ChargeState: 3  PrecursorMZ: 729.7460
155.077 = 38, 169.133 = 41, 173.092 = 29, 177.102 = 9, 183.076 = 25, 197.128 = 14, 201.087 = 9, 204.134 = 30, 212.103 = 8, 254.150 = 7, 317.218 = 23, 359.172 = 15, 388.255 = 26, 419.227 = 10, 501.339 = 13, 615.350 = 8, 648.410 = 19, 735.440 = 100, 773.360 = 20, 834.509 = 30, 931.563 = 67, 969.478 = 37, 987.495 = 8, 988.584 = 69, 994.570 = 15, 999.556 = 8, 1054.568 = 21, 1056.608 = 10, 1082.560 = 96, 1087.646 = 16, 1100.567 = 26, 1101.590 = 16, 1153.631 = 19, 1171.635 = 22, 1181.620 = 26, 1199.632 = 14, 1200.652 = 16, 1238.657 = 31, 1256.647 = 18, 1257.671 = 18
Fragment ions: {"y(2) +GK": 204.134, "y(3) +L": 317.218, "y(4) +A": 388.255, "y(5) +L": 501.339, "y(6) +F": 648.410, "y(7) +S": 735.440, "y(8) +V": 834.509, "y(9) +P": 931.563, "y(10) +G": 988.584, "y(11) +V": 1087.646, "b(2) +EA": 201.087, "b(9)": 987.495, "b(10) +L": 1100.567, "b(11) +V": 1199.632, "b(12) +G": 1256.647, "b(2)-H2O": 183.076, "b(7)-H2O": 773.360, "b(9)-H2O": 969.478, "b(10)-H2O": 1082.560, "b(11)-H2O": 1181.620, "b(12)-H2O": 1238.657, "a(2)": 173.092, "internal PV-CO": 169.133, "internal PV": 197.128, "internal VGP": 254.150, "internal SFLA": 419.227, "internal PVSFLA": 615.350}
Possible peptides:
  EAGFQ[Deamidated]TRPVLVGPVSFLALGK | high, 85%
Calculated mass: 2186.2099 Da | Intensity explained: 79% | Cleavages seen: 12 of 20 | Protein: 5-methyltetrahydropteroyltriglutamate--homocysteine S-methyltransferase (SMACR_05345, A0A8S8ZWH3) | Precursor neutral mass: 2186.216 Da

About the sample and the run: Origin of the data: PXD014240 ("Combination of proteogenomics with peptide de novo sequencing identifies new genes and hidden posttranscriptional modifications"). Sample organism: Sordaria macrospora. Sample details: strain: R19027 (wild type); genotype: wild type; genome: PRJNA391581; material: mycelium; time: 7 days; medium: BMM liquid medium; method: trypsin digestion, pH 8. Enzyme: trypsin.